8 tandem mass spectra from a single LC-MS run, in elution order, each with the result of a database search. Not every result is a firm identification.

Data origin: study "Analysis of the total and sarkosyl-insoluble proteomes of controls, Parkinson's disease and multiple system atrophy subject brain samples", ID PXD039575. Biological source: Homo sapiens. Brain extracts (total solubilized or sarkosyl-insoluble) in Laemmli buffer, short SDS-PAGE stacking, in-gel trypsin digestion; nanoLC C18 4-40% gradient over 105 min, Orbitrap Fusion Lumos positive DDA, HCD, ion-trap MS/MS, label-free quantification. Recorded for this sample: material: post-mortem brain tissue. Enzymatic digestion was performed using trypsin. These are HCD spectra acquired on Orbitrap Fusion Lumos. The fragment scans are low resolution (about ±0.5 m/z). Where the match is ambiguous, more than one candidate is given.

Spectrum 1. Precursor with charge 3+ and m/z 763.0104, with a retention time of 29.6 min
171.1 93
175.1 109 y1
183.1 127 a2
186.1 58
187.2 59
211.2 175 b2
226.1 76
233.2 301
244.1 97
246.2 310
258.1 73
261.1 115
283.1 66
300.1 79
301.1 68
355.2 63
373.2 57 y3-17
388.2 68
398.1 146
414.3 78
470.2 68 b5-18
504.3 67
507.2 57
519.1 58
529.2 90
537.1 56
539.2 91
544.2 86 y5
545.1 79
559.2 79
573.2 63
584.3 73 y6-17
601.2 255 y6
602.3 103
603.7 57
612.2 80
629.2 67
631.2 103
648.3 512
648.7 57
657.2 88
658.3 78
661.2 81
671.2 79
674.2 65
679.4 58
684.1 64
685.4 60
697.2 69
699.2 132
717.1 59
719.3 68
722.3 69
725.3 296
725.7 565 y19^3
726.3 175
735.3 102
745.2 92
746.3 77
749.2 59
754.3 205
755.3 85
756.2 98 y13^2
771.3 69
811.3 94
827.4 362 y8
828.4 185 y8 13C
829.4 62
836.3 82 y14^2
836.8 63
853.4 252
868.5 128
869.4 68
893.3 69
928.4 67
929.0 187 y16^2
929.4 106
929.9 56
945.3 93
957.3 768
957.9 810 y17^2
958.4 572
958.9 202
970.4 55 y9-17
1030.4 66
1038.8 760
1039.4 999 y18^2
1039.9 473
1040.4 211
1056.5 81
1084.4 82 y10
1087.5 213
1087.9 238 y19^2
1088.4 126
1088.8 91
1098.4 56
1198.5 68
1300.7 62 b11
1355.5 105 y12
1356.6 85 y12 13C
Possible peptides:
1. LPYGGQC(+57.02)RPC(+71.04)PC(+57.02)PEGPGSQR (confidence 0.70)
Precursor neutral mass: 2286.009 Da

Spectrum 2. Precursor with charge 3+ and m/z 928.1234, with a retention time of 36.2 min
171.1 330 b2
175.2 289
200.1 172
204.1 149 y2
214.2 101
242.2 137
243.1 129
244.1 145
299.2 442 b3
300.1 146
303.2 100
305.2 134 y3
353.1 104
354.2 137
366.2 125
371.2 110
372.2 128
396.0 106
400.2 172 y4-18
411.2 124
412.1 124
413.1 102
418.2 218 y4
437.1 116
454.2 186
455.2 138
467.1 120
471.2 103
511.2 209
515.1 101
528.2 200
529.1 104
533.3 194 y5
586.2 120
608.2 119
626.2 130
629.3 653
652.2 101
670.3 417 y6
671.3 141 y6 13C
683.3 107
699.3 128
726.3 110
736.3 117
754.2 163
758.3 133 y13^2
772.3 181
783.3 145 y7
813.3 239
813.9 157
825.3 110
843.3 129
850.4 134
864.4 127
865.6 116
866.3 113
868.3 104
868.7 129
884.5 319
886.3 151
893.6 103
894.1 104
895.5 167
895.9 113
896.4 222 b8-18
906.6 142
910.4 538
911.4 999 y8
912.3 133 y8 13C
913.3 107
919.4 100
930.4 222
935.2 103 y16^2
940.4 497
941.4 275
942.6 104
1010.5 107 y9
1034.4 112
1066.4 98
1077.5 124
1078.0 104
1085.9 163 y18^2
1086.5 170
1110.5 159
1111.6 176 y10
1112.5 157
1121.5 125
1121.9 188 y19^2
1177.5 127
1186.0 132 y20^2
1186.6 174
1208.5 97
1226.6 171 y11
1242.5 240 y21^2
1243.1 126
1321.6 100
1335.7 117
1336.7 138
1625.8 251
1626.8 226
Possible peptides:
1. VAQLEAQC(+71.04)QEPC(+57.02)KDTVQIHDITGK (confidence 0.55)
Precursor neutral mass: 2781.348 Da

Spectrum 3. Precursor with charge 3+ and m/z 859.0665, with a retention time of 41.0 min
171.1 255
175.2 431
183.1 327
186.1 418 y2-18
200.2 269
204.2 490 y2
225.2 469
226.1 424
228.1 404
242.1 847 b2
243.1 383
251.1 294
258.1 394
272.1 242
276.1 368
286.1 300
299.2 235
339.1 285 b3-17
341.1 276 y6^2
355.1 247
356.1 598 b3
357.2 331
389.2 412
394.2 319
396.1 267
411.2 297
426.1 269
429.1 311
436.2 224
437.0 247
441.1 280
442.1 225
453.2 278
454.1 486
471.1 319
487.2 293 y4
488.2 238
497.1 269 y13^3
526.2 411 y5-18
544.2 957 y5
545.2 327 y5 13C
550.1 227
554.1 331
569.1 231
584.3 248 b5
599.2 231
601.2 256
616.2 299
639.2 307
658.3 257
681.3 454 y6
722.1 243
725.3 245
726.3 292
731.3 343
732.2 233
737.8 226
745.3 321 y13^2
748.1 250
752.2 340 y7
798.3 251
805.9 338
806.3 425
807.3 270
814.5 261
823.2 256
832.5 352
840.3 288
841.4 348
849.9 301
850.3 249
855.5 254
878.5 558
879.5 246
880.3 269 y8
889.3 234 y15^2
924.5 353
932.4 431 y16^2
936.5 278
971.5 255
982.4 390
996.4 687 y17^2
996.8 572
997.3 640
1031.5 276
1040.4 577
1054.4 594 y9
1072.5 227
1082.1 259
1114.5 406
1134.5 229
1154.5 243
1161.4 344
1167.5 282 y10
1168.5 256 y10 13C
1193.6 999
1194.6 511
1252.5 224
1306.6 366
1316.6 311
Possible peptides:
1. IQNLDQSC(+57.02)QGTYIC(+71.04)QAHGPWGK (confidence 0.75)
Precursor neutral mass: 2574.178 Da

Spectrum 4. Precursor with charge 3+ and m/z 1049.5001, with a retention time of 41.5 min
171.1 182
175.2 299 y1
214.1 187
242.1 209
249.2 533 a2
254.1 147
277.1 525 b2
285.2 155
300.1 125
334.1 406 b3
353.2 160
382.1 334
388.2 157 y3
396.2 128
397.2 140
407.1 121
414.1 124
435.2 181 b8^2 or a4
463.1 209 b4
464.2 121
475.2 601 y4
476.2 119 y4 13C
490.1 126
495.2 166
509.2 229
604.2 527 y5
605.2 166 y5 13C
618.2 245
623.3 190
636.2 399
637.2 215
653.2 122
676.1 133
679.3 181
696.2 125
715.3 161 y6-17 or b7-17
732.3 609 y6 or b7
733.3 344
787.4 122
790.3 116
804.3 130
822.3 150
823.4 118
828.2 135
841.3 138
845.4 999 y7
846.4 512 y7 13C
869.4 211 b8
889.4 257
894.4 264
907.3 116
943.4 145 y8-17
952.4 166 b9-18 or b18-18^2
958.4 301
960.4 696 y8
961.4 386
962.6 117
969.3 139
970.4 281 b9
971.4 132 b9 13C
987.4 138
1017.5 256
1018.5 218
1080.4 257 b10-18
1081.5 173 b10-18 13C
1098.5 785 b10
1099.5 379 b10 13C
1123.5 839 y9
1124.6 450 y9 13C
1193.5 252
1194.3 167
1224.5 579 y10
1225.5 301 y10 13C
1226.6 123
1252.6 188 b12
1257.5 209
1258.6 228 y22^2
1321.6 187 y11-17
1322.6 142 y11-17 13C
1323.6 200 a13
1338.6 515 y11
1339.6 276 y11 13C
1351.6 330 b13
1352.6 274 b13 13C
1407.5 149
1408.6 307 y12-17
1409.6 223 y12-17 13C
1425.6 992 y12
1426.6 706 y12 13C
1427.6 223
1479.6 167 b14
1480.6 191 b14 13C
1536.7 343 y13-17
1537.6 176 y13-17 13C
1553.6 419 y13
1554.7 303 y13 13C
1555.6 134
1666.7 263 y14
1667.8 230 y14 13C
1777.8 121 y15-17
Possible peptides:
1. FEGEPATHTQPGVQLQSNTYDLQESNVR at M+1 (confidence 0.65)
2. FEGEPATHTQPGVQLQSN(+0.98)TYDLQESNVR (confidence 0.15)
Precursor neutral mass: 3145.478 Da (M+1 peak)

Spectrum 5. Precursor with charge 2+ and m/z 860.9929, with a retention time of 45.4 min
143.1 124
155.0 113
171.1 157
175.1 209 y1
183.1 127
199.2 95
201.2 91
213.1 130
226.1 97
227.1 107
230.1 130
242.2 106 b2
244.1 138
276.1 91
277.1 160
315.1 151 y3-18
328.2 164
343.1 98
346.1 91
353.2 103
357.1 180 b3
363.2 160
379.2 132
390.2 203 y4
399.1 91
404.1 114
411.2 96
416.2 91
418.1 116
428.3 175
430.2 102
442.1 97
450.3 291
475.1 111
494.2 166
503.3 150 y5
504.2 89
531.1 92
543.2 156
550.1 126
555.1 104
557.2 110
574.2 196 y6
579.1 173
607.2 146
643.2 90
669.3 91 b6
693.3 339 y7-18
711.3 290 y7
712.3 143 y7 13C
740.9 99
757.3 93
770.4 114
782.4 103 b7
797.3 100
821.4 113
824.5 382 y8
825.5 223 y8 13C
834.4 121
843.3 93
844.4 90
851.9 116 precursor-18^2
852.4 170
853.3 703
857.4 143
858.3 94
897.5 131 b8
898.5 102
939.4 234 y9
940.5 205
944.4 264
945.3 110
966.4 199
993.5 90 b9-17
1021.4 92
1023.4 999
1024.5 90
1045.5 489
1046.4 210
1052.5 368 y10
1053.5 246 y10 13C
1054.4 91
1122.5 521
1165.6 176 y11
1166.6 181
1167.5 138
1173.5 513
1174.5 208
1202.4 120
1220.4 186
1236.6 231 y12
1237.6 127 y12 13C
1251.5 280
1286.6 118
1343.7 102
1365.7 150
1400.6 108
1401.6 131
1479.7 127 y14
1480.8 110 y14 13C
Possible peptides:
1. KLN(+0.98)QALLDLHALGSAR (confidence 0.75)
2. KLNQ(+0.98)ALLDLHALGSAR (confidence 0.20)
Species: Homo sapiens
Precursor neutral mass: 1719.971 Da

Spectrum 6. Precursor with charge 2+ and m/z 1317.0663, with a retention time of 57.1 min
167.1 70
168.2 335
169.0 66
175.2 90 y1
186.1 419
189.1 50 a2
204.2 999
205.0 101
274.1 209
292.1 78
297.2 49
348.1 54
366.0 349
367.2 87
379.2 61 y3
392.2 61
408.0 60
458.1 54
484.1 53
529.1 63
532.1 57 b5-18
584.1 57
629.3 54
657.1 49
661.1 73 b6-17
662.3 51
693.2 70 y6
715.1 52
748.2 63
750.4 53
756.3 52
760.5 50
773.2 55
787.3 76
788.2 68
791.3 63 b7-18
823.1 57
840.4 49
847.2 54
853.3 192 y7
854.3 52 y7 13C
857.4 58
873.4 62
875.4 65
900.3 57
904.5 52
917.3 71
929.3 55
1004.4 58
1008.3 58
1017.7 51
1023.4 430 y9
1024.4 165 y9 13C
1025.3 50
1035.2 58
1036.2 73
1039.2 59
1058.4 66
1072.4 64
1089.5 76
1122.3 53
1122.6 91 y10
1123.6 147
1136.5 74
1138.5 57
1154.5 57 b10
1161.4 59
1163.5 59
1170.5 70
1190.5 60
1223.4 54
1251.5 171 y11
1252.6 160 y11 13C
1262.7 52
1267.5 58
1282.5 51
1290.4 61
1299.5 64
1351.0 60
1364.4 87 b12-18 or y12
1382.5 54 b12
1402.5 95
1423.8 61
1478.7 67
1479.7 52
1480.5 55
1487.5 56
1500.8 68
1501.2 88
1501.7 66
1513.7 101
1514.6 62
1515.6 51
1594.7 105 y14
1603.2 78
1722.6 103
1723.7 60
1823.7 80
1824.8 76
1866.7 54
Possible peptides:
1. ESFEGQMTEDN(+0.98)IEVGIC(+57.02)NEAGFR (confidence 0.80)
Precursor neutral mass: 2632.118 Da

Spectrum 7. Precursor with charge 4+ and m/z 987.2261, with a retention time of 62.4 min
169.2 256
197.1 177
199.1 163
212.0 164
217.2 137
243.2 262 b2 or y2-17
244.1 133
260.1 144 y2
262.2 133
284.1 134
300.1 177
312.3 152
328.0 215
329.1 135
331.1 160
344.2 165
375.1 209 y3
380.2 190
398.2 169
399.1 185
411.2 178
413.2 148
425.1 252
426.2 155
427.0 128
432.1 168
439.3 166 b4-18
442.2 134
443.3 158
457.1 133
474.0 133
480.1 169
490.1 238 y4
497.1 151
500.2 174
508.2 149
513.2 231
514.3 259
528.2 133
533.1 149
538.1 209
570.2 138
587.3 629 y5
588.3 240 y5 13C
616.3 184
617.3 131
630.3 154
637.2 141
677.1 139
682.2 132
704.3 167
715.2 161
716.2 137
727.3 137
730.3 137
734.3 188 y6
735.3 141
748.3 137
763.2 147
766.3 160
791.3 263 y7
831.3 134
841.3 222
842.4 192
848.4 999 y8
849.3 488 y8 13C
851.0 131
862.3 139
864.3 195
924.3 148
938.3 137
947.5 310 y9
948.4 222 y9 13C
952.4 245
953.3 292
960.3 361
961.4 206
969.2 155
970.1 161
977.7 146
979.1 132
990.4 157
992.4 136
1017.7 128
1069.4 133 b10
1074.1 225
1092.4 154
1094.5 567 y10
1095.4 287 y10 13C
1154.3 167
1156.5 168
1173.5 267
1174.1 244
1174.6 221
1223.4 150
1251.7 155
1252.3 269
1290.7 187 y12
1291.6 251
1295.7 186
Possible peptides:
1. IELTVDGNQVEAQSPNPASTSADTNDPVFVGGFPDDLK at M+1 (confidence 0.85)
Modified residues: none
Monoisotopic mass: 3943.8600 Da
Matched intensity: 28%
Species: Homo sapiens
Precursor neutral mass: 3944.875 Da (M+1 peak)
Order taken from the database: I1-V10, E11-D26, P27-V28, L37-K38

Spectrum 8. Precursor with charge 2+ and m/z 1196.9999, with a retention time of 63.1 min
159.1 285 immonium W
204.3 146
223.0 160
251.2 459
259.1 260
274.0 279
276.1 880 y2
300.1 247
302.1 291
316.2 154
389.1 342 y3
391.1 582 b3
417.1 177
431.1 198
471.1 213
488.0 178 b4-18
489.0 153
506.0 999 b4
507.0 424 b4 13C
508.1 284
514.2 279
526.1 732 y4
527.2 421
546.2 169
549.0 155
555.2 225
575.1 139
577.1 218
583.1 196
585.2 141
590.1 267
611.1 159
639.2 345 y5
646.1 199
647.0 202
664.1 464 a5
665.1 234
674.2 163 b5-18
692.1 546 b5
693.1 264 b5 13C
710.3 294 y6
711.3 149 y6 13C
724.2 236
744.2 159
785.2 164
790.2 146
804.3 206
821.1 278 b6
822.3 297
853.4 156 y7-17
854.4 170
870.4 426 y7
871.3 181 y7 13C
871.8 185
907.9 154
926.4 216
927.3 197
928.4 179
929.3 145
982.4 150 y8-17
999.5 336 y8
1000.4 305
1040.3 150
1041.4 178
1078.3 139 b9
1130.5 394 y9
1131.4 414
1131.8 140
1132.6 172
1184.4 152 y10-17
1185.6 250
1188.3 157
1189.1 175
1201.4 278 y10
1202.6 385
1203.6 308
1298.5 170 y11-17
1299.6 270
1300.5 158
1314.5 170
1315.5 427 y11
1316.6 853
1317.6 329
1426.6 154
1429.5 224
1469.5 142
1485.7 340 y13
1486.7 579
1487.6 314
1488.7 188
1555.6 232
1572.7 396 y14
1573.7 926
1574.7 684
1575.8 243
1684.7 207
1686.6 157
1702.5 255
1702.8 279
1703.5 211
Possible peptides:
1. DC(+57.02)DDWESGLNAMEC(+57.02)ALHLEK (confidence 0.99)
Modified residues: carbamidomethylation on C2 and carbamidomethylation on C14
Monoisotopic mass: 2391.9770 Da
Precursor mass error: +3.5 ppm
Matched intensity: 37%
Species: Homo sapiens
Precursor neutral mass: 2391.985 Da
Peptide ends: one end was not made by the enzyme
Order taken from the database: D1-D3, G8-L9, E19-K20